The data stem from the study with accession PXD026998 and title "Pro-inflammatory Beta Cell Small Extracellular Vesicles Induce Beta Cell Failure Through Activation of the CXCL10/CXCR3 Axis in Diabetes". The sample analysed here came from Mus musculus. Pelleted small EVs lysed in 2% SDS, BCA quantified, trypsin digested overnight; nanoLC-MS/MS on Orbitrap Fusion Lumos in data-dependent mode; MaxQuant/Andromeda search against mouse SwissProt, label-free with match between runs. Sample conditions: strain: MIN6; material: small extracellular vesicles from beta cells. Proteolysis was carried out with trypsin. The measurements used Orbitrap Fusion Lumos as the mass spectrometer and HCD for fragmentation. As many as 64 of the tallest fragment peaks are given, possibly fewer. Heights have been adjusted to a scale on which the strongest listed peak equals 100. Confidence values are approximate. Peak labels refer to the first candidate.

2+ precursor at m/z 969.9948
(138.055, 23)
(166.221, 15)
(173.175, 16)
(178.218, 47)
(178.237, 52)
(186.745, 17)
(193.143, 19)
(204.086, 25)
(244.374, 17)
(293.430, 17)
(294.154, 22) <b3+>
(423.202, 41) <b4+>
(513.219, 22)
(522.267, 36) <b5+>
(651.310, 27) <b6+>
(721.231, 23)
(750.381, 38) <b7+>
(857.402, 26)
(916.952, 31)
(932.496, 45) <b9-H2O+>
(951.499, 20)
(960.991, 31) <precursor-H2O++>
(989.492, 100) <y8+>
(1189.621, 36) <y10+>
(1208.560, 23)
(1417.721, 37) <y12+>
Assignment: GVHEVEVTVPDTITEWK
Confidence: 0.90
Close rivals: none
Mods: none
Formula: C87H135N21O29
Explained intensity: 51%
Bonds covered: 6 of 16
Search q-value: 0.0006
From protein: Alpha-2-macroglobulin (A2M, Q7SIH1)
Protein positions: 752-768
Taxon: Bos taurus
Cleavage: one end was not made by the enzyme
Residues the ladder does not order: G1-H3, T8-V9, P10-K17